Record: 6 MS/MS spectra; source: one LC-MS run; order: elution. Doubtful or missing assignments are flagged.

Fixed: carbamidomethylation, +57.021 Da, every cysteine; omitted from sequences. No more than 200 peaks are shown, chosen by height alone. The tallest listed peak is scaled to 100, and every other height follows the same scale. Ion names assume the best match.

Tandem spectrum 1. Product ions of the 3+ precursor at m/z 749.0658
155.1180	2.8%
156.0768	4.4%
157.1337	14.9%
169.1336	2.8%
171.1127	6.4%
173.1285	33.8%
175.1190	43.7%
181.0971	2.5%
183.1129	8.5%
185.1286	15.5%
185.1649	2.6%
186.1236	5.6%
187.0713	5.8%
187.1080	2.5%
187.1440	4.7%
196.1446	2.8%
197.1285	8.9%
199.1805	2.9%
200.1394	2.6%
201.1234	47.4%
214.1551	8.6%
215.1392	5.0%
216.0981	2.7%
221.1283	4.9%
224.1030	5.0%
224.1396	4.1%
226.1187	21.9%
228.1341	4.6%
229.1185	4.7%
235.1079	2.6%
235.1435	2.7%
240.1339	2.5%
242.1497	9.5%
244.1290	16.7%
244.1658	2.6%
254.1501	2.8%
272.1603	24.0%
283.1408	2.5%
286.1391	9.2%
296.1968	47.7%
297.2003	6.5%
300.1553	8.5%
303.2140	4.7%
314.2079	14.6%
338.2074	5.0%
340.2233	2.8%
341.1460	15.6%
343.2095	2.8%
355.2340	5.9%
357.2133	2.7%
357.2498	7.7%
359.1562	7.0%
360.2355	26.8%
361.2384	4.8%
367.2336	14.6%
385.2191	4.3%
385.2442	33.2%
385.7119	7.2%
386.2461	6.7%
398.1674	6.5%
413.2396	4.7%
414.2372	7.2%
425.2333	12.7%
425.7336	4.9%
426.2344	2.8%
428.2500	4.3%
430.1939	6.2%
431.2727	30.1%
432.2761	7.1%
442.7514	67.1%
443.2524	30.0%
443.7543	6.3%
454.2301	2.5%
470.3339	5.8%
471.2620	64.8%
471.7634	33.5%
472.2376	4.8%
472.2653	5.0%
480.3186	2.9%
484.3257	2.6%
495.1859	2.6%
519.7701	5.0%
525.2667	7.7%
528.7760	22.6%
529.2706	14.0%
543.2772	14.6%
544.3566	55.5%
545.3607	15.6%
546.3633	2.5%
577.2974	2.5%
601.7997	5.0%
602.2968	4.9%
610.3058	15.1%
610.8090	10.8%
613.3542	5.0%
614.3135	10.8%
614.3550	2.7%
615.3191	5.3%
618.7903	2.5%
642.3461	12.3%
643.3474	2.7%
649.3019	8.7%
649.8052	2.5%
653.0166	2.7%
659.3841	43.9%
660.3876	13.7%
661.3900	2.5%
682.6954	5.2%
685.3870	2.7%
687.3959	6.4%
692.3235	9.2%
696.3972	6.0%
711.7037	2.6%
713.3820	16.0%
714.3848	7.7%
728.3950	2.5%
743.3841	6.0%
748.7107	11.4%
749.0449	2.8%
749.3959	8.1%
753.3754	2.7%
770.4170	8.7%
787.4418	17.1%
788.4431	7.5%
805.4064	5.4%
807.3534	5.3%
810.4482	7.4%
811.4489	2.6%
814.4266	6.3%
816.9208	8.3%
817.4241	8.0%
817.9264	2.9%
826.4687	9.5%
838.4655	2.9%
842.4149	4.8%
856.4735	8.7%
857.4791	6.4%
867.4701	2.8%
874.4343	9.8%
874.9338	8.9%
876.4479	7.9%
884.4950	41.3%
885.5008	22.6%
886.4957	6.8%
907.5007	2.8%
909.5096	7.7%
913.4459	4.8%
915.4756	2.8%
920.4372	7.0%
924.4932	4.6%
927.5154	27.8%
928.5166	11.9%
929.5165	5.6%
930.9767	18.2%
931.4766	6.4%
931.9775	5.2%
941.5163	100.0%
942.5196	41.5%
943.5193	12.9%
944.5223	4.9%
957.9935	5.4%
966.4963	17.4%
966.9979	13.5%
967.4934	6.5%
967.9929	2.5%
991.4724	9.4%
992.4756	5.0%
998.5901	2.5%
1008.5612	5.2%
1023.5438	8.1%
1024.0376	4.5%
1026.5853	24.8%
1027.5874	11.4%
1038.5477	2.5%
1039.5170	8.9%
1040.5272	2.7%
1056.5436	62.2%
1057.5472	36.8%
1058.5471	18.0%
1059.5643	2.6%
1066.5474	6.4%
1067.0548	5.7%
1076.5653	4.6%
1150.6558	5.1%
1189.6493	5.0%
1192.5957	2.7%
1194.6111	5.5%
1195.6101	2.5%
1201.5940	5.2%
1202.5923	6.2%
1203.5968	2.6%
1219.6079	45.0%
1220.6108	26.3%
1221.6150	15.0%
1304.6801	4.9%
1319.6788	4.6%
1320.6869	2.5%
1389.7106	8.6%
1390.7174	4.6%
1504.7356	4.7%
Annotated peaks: 175.1190 y1; 303.2140 y2; 360.2355 y3; 431.2727 y4; 544.3566 y5; 659.3841 y6; 787.4418 y7; 884.4950 y8; 442.7514 y8++; 941.5163 y9; 471.2620 y9++; 201.1234 b2; 314.2079 b3; 385.2442 b4; 613.3542 b6; 856.4735 b8; 927.5154 b9; 1026.5853 b10; 1189.6493 b11; 343.2095 y3-NH3; 770.4170 y7-NH3; 385.2191 y7-H2O++; 385.7119 y7-NH3++; 867.4701 y8-NH3; 924.4932 y9-NH3; 519.7701 y10-NH3++; 1201.5940 y11-NH3; 183.1129 b2-H2O; 296.1968 b3-H2O; 367.2336 b4-H2O; 480.3186 b5-H2O; 838.4655 b8-H2O; 909.5096 b9-H2O; 842.4149 b16-NH3++; 173.1285 a2; 357.2498 a4; 998.5901 a10; 157.1337 internal-IA-CO; 171.1127 internal-AV; 185.1286 internal-IA; 186.1236 internal-GK; 187.0713 internal-DA; 226.1187 internal-PQ; 229.1185 internal-ID; 242.1497 internal-LAG; 244.1290 internal-DK; 254.1501 internal-SIA-H2O; 272.1603 internal-SIA; 283.1408 internal-GPQ; 286.1391 internal-DAV; 300.1553 internal-AID; 341.1460 internal-PQD; 357.2133 internal-IDK; 359.1562 internal-DKD; 398.1674 internal-GPQD; 413.2396 internal-IAID; 414.2372 internal-KDAV; 428.2500 internal-AIDK; 430.1939 internal-DKDA; 454.2301 internal-PQDL; 472.2376 internal-IDKD; 525.2667 internal-PQDLA; 297.2003 b3-H2O isotope; 361.2384 y3 isotope; 386.2461 b4 isotope; 432.2761 y4 isotope; 443.2524 y8++ isotope; 443.7543 y8++ 2nd isotope; 471.7634 y9++ isotope; 472.2653 y9++ 2nd isotope; 545.3607 y5 isotope; 546.3633 y5 2nd isotope; 614.3550 b6 isotope; 660.3876 y6 isotope; 661.3900 y6 2nd isotope; 788.4431 y7 isotope; 857.4791 b8 isotope; 885.5008 y8 isotope; 928.5166 b9 isotope; 929.5165 b9 2nd isotope; 942.5196 y9 isotope; 943.5193 y9 2nd isotope; 944.5223 y9 3rd isotope; 1027.5874 b10 isotope; 1202.5923 y11-NH3 isotope; 1203.5968 y11-NH3 2nd isotope
Interpretation: LSIAIDKDAVYNGPQDLAGKR via the M+1 peak
Chance of being right: 0.90

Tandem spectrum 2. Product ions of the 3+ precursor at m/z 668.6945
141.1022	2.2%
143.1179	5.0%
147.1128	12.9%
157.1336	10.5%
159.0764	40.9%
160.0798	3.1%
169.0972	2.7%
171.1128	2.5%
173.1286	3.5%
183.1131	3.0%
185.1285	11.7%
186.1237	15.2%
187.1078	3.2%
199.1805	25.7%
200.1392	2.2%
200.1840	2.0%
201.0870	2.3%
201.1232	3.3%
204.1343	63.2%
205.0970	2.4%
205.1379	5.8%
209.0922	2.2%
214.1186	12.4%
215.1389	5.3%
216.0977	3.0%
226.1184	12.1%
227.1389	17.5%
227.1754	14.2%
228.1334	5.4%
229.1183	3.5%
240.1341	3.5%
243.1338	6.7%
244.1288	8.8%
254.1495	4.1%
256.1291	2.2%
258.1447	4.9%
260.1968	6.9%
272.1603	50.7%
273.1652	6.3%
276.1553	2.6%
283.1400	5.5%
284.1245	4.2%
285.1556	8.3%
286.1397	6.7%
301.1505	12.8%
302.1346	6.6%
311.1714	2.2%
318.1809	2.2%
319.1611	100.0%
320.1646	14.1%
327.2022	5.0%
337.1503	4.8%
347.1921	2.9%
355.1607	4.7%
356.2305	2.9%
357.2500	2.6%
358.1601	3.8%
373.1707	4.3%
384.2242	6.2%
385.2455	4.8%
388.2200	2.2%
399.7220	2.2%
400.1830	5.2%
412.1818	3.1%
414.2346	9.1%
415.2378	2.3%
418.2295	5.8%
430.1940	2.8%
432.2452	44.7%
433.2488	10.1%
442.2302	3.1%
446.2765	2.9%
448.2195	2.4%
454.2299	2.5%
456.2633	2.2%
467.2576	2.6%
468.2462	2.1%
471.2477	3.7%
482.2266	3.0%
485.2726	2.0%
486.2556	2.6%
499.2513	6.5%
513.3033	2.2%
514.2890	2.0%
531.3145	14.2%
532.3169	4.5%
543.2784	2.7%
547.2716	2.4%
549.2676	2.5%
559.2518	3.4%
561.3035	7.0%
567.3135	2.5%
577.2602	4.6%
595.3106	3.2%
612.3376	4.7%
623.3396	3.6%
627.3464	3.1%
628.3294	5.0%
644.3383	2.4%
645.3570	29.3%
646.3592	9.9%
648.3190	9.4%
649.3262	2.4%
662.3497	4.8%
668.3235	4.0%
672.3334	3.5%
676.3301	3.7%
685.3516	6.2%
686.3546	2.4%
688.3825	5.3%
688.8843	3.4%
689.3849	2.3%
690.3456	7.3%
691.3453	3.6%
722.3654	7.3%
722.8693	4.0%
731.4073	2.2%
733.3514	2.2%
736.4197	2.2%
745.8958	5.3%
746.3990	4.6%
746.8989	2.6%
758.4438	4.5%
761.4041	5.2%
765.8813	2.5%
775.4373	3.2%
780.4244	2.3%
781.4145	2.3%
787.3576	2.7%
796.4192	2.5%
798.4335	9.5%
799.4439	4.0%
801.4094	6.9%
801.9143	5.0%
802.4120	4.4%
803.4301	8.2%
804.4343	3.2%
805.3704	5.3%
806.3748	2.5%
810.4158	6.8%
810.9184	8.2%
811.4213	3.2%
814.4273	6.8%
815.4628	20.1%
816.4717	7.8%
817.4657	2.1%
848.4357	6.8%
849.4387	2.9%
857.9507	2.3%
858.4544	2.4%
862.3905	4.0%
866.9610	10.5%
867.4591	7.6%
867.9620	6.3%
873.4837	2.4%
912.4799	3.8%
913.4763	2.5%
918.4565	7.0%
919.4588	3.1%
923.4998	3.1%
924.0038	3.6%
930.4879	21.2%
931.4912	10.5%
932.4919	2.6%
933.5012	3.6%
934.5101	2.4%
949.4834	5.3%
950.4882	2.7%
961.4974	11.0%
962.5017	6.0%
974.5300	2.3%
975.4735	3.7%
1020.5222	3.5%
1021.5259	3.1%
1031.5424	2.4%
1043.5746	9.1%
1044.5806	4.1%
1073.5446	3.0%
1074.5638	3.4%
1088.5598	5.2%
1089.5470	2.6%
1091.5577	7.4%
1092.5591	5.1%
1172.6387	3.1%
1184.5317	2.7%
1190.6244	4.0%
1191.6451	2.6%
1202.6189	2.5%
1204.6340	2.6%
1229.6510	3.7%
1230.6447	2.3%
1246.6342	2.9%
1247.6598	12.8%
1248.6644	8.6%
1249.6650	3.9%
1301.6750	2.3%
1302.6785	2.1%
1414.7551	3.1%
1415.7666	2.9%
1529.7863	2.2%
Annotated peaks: 147.1128 y1; 204.1343 y2; 318.1809 y3; 159.0764 b2; 272.1603 b3; 385.2455 b4; 514.2890 b5; 814.4273 b8; 961.4974 b9; 595.3106 b11++; 1246.6342 b12; 186.1237 y2-H2O; 187.1078 y2-NH3; 301.1505 y3-NH3; 414.2346 y4-NH3; 513.3033 y5-NH3; 627.3464 y6-NH3; 912.4799 y9-NH3; 1172.6387 y11-NH3; 1229.6510 y12-NH3; 801.4094 y15-NH3++; 857.9507 y16-NH3++; 254.1495 b3-H2O; 796.4192 b8-H2O; 357.2500 a4; 933.5012 a9; 285.1556 internal-GLN; 286.1397 internal-LDG; 327.2022 internal-LNV; 355.1607 internal-EDK-H2O; 358.1601 internal-LED; 373.1707 internal-EDK; 384.2242 internal-GLNV; 400.1830 internal-DGLN; 430.1940 internal-EDKG; 446.2765 internal-KGFL; 448.2195 internal-DKGF; 471.2477 internal-LLED; 486.2556 internal-LEDK; 160.0798 b2 isotope; 205.1379 y2 isotope; 273.1652 b3 isotope; 415.2378 y4-NH3 isotope; 801.9143 y15-NH3++ isotope; 802.4120 y15-NH3++ 2nd isotope; 858.4544 y16-NH3++ isotope; 913.4763 y9-NH3 isotope; 934.5101 a9 isotope; 962.5017 b9 isotope; 1230.6447 y12-NH3 isotope
Interpretation: SALLEDKGFLDGLNVINGK via the M+1 peak
Chance of being right: 0.85
Alternatives: anything else (prob. 0.15)

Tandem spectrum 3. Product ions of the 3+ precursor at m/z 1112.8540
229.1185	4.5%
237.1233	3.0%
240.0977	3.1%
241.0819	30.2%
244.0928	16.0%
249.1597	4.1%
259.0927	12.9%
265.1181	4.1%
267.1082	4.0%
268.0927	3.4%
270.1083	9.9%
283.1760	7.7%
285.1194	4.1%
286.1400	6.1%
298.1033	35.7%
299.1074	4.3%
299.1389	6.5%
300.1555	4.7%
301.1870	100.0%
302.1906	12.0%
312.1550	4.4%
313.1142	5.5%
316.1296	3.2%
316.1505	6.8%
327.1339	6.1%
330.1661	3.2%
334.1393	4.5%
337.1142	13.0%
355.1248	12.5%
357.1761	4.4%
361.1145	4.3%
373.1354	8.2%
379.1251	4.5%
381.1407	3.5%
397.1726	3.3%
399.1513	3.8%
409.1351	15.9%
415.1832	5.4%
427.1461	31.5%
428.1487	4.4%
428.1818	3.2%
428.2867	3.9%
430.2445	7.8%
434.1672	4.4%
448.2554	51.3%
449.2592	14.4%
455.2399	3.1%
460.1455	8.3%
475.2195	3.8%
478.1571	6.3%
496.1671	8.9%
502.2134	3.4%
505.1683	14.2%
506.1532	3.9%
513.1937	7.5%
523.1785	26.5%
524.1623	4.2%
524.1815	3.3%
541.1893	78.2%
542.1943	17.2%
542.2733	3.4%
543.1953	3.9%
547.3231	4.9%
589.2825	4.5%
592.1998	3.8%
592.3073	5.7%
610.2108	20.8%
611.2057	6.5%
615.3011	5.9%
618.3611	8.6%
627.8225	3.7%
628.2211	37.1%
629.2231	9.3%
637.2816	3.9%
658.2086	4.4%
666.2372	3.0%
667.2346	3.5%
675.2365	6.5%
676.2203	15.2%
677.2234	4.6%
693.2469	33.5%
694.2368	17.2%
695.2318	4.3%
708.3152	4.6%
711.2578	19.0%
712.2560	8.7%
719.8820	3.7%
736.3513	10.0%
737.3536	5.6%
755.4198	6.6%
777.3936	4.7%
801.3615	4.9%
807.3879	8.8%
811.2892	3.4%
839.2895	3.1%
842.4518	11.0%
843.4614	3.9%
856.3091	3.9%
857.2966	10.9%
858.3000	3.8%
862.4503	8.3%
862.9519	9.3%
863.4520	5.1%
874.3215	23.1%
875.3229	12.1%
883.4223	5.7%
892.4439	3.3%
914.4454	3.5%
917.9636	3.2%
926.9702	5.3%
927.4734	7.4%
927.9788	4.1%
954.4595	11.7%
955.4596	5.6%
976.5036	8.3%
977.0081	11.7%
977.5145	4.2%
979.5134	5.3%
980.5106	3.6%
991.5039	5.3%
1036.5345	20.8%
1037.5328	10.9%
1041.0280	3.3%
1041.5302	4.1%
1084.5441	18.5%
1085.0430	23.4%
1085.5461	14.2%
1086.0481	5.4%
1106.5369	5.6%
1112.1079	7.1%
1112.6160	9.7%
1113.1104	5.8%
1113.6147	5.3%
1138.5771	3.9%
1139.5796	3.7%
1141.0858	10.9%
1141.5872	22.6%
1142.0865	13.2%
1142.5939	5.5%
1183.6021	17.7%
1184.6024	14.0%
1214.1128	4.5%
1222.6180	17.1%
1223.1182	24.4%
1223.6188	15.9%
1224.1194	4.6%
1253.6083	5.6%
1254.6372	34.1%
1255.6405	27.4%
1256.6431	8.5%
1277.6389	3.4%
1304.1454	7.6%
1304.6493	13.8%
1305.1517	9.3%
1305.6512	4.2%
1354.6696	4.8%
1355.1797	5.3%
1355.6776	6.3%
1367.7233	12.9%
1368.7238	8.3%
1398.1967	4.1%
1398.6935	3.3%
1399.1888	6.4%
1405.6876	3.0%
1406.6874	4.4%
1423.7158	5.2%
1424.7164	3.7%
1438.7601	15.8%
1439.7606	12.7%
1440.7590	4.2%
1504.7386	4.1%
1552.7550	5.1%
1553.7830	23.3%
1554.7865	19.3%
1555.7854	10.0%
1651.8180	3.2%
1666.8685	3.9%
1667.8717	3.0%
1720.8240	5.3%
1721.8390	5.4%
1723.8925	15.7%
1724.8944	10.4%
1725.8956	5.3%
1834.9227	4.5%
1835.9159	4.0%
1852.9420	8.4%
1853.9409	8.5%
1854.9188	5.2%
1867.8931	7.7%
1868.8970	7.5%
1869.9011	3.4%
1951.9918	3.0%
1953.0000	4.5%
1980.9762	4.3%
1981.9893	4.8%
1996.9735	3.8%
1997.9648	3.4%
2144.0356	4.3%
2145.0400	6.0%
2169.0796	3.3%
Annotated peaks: no assignments
Interpretation: unknown

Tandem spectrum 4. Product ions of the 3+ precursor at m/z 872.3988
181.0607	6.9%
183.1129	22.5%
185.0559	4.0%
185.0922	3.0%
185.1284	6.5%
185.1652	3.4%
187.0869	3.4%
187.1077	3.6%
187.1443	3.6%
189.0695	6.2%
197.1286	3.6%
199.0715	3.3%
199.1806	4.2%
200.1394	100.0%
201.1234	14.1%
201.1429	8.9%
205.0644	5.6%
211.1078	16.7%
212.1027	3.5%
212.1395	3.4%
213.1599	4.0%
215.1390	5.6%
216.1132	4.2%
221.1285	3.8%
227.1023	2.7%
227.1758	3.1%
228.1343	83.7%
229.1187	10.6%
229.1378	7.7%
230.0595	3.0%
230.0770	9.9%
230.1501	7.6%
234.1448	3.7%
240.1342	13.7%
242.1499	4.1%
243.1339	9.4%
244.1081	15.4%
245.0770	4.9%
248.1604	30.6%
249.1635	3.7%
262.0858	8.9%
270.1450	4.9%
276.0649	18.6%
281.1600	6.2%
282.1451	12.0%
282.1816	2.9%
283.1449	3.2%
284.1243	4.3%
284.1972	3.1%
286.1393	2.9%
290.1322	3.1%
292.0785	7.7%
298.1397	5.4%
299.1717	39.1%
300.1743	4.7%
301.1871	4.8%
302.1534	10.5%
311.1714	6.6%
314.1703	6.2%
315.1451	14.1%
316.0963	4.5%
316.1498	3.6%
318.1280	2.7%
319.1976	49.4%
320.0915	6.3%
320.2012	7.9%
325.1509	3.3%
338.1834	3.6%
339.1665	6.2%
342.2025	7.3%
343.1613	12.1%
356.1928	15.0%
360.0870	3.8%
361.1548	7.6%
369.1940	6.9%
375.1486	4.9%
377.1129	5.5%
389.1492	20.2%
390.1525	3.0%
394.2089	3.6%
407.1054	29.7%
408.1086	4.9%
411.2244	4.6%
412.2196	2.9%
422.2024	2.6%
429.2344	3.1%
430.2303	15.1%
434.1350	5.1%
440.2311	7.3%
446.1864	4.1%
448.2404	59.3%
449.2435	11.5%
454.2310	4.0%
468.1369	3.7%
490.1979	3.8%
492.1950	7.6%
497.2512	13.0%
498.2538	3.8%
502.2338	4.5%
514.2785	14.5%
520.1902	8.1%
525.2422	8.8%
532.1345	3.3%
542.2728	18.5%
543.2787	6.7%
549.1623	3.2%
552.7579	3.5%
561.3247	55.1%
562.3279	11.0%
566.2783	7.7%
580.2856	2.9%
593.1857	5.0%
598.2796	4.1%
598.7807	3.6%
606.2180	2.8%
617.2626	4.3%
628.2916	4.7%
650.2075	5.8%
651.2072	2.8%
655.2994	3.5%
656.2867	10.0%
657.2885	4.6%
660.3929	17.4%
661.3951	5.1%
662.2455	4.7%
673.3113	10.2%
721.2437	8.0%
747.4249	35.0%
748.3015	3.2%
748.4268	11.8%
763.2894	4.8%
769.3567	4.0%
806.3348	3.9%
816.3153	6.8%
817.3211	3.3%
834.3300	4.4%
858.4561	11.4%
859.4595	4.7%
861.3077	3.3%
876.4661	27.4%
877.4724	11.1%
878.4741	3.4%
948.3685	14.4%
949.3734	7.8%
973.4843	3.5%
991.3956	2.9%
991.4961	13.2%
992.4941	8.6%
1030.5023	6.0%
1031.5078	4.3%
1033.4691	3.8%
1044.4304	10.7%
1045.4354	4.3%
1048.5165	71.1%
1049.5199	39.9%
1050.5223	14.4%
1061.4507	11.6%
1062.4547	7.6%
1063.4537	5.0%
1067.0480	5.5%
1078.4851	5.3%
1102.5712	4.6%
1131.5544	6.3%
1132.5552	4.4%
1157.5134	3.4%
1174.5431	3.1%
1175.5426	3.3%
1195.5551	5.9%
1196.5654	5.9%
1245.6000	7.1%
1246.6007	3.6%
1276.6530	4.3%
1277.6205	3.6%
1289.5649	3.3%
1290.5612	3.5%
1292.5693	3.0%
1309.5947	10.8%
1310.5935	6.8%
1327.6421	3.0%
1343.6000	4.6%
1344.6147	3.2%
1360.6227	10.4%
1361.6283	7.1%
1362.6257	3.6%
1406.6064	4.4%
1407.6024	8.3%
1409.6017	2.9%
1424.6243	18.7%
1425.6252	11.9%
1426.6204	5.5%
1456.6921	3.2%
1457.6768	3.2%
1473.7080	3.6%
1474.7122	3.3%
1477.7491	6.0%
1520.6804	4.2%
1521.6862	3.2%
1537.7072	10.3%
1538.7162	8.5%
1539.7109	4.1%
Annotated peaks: no assignments
Interpretation: unidentified

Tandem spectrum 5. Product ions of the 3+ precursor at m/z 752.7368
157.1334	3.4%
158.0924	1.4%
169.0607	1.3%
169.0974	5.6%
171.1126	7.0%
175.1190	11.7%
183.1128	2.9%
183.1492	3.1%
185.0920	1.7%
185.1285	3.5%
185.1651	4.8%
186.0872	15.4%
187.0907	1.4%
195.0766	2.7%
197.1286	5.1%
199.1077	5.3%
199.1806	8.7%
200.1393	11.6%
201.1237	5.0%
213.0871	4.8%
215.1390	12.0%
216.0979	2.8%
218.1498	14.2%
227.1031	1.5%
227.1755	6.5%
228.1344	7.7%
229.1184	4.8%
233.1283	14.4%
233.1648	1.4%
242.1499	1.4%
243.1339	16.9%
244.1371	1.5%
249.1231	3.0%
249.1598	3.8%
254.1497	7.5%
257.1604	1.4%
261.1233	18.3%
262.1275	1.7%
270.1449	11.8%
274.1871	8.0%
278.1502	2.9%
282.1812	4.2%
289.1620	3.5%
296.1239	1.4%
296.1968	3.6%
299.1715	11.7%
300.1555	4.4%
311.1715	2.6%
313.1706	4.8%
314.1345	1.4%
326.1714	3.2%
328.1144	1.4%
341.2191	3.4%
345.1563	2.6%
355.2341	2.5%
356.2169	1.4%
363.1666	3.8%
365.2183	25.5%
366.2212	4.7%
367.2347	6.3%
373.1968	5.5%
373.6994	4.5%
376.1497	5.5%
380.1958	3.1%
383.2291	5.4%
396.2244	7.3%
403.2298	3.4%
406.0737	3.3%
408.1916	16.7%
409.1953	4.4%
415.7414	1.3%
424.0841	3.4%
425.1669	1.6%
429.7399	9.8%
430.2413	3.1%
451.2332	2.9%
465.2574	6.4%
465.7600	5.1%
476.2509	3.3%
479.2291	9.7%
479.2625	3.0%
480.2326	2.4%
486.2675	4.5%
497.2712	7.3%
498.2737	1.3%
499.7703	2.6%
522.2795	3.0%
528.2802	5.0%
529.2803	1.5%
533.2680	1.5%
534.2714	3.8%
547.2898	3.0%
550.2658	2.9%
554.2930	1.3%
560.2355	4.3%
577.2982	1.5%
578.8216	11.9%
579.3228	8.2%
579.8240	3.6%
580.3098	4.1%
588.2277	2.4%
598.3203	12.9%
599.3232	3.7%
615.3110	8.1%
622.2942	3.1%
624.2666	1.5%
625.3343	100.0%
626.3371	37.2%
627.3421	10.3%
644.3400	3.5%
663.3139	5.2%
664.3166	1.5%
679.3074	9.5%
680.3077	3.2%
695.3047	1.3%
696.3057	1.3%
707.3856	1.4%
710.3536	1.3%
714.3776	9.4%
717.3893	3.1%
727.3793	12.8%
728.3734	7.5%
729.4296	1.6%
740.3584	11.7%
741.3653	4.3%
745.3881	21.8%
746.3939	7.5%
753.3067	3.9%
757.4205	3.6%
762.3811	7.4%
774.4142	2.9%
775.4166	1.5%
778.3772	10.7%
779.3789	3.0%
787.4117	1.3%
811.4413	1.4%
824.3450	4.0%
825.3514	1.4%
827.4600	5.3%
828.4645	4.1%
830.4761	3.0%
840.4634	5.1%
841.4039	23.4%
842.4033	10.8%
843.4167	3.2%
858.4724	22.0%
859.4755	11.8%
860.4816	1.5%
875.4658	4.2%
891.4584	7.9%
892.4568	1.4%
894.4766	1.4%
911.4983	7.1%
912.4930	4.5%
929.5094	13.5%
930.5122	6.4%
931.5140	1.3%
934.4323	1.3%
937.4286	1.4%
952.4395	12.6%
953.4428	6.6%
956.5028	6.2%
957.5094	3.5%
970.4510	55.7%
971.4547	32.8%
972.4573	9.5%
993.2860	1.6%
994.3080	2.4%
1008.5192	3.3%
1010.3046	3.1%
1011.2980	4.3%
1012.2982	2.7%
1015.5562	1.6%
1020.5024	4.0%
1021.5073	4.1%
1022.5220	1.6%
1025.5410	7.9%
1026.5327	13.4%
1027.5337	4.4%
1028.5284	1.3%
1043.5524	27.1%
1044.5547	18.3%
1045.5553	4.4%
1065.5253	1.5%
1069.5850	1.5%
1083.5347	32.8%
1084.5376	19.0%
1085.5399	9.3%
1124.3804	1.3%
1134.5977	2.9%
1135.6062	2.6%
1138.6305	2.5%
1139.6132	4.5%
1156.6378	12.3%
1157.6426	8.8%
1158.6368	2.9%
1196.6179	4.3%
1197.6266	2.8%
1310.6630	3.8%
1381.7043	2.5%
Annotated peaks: no assignments
Interpretation: unknown

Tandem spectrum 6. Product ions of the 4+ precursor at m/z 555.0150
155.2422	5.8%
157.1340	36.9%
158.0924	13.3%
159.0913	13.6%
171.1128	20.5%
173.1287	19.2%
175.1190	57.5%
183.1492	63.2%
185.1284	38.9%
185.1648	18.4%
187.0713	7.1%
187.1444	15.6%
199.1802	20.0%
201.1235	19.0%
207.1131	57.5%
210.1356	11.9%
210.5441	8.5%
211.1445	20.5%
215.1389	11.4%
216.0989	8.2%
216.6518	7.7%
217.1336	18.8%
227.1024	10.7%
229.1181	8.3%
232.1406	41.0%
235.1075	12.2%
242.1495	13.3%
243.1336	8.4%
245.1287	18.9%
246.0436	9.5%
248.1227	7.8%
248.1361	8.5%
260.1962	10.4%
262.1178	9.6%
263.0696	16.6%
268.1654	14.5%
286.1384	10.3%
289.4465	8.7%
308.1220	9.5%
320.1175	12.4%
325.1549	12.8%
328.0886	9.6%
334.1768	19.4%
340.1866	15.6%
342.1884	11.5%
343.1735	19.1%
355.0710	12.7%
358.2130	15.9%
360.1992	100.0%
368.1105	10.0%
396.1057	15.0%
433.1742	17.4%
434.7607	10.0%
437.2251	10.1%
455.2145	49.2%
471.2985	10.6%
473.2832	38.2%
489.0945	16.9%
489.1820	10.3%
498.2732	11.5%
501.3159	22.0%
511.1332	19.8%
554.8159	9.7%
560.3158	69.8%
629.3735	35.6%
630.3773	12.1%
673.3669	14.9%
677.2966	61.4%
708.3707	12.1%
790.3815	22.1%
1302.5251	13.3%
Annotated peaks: no assignments
Interpretation: not identified

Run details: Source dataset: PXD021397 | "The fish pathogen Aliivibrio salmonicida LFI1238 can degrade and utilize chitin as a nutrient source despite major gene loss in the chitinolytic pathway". Derived from Aliivibrio salmonicida LFI1238. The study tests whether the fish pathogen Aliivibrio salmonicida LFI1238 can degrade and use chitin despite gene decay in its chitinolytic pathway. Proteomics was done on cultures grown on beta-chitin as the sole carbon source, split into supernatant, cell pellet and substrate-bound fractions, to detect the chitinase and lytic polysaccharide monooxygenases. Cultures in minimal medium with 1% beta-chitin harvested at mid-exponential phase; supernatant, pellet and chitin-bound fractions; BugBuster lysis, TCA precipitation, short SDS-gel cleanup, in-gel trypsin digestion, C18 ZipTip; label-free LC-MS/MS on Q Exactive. The sample: strain: LFI1238; medium: minimal medium with 1% beta-chitin as sole carbon source; time: mid-exponential phase. Protease for the digest: trypsin. Tandem mass spectra were obtained on Q Exactive by means of HCD fragmentation.